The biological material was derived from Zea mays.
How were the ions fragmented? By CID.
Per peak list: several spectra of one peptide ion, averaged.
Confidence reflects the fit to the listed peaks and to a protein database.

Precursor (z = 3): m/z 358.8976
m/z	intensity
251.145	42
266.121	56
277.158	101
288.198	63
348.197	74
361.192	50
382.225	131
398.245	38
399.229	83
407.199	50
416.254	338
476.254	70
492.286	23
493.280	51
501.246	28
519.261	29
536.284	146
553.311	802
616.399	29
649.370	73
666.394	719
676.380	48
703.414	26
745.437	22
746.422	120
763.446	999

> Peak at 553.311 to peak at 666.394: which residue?
Taking the difference yields 113.083, in agreement with leucine or isoleucine (L/I), residue mass 113.084.

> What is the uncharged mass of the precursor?
By the relation M = (m/z − 1.00728) × 3, M is 1073.671 Da.

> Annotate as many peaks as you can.
763.446 = y_6, 553.311 = y_4, 666.394 = y_5, 416.254 = y_3, 536.284 = y_4-NH3, 382.225 = y_6++, 746.422 = y_6-NH3, 277.158 = y_4++, 399.229 = y_3-NH3, 348.197 = internal PLH, 649.370 = y_5-NH3, 476.254 = internal PLHQ, 288.198 = y_2, 266.121 = internal HQ, 251.145 = internal LH, 398.245 = y_3-H2O, 492.286 = internal LHQL

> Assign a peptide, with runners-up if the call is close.
VVIPLHQLR
P(correct): 0.99

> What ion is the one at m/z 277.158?
That peak, m/z 277.158, is y_4++: the last 4 residues (HQLR), charge 2+.